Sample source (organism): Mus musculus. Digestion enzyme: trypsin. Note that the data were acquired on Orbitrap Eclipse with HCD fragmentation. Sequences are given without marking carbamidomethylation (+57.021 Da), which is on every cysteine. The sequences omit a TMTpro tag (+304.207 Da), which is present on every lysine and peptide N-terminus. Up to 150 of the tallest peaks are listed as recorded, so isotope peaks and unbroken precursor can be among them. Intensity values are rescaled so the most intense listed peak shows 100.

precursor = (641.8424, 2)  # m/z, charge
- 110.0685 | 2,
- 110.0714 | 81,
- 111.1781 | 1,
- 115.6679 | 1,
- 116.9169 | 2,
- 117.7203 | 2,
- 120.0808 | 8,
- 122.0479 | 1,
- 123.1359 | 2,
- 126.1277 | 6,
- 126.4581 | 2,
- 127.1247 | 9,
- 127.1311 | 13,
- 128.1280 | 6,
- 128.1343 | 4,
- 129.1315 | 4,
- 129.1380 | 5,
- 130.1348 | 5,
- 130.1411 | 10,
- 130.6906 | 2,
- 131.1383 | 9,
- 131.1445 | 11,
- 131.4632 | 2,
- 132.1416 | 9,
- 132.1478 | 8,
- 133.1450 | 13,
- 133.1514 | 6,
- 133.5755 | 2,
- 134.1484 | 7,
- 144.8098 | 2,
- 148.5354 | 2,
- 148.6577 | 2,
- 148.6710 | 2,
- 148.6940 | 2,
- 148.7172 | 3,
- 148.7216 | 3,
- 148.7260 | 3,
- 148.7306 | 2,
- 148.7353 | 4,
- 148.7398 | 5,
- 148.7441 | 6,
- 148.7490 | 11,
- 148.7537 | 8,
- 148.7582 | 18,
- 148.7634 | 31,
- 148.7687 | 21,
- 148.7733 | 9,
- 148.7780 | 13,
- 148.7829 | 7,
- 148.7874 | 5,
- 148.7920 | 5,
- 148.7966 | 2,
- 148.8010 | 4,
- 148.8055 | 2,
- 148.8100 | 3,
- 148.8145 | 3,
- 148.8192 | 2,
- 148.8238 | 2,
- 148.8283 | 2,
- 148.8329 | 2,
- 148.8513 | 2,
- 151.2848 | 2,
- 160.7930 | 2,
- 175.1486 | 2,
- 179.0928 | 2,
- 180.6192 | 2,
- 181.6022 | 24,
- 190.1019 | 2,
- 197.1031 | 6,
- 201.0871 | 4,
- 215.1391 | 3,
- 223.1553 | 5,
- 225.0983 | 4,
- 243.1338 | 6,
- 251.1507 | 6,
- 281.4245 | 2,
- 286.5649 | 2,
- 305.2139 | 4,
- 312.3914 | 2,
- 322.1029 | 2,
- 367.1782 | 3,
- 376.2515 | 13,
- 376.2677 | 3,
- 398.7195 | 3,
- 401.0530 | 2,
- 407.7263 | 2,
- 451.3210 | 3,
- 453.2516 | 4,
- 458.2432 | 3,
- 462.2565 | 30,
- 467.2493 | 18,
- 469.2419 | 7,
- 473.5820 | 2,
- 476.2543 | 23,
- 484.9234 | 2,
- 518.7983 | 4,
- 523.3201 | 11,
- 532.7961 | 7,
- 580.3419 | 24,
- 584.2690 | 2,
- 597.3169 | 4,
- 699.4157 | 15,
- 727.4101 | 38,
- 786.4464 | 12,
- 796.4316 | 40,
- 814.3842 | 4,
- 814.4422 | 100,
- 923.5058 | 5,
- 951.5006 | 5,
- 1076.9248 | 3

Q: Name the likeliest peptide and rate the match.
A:
* AFGFSHLEA, probability 99%

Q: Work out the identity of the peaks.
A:
814.4422 b5
110.0714 H immonium
796.4316 b5-H2O
727.4101 b4
580.3419 b3
476.2543 b6++
467.2493 b6-H2O++
699.4157 a4
127.1311 reporter ion
376.2515 b1
133.1450 reporter ion
786.4464 a5
131.1445 reporter ion
523.3201 b2
130.1411 reporter ion
131.1383 reporter ion
127.1247 reporter ion
132.1416 reporter ion
120.0808 F immonium
132.1478 reporter ion
134.1484 reporter ion
532.7961 b7++
469.2419 y4
133.1514 reporter ion
251.1507 internal HL
126.1277 reporter ion
128.1280 reporter ion
197.1031 internal SH-CO
243.1338 internal LE
951.5006 b6
130.1348 reporter ion
129.1380 reporter ion
223.1553 internal HL-CO
923.5058 a6
597.3169 b8++
129.1315 reporter ion
201.0871 y2-H2O
225.0983 internal SH
128.1343 reporter ion
305.2139 whole tag
215.1391 internal LE-CO

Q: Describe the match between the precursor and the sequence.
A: The mass error is +1.9 ppm, as the calculated m/z is 641.8412.

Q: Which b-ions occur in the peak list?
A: b1, b2, b3, b4, b5, b6, b7 and b8.

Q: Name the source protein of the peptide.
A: Ubiquitin thioesterase OTUB1 (Otub1, Q7TQI3), residues 95 to 103.

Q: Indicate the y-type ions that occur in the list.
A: y4.